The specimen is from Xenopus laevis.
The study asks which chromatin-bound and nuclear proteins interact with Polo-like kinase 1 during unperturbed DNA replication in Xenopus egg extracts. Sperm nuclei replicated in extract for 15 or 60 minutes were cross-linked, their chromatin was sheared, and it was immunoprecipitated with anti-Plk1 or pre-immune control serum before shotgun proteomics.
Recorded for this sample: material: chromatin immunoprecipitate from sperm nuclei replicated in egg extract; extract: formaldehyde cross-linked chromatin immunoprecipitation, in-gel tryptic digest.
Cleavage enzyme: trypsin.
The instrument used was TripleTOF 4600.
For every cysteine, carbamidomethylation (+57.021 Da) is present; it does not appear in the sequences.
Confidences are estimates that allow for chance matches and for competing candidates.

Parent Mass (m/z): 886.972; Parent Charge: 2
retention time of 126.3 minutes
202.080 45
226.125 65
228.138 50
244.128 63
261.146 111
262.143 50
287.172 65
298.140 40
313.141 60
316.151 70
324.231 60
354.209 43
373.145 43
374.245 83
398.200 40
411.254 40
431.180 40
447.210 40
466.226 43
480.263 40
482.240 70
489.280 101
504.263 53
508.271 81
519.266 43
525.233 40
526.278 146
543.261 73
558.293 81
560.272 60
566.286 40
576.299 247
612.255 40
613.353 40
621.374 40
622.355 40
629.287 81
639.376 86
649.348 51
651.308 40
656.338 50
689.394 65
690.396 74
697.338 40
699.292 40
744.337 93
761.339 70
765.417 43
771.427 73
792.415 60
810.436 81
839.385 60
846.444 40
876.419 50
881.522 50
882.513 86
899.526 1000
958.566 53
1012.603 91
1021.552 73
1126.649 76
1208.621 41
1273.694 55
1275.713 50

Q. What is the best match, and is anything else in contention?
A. SGGLGQM[Oxidation]NIPLLSDLNK
Confidence: 99%

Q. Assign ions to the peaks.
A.
- 202.080: b3
- 228.138: internal NI
- 244.128: y2-NH3
- 298.140: internal LSD-H2O
- 316.151: internal LSD
- 324.231: internal IPL
- 374.245: y3
- 482.240: b6-H2O
- 558.293: y5-H2O
- 576.299: y5
- 629.287: b7-H2O
- 639.376: internal PLLSDL
- 689.394: y6
- 761.339: b8
- 881.522: y8-H2O
- 882.513: y8-NH3
- 899.526: y8
- 1012.603: y9
- 1126.649: y10
- 1273.694: y11

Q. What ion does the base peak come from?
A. m/z: 899.526 | Ion: y8 | Description: the last 8 residues (PLLSDLNK), charge 1+

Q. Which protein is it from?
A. Thioredoxin-dependent peroxide reductase, mitochondrial (prdx3.S, Q6GM49), residues 146 to 162; number of other genes with the same peptide: 2.

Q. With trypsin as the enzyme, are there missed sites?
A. No.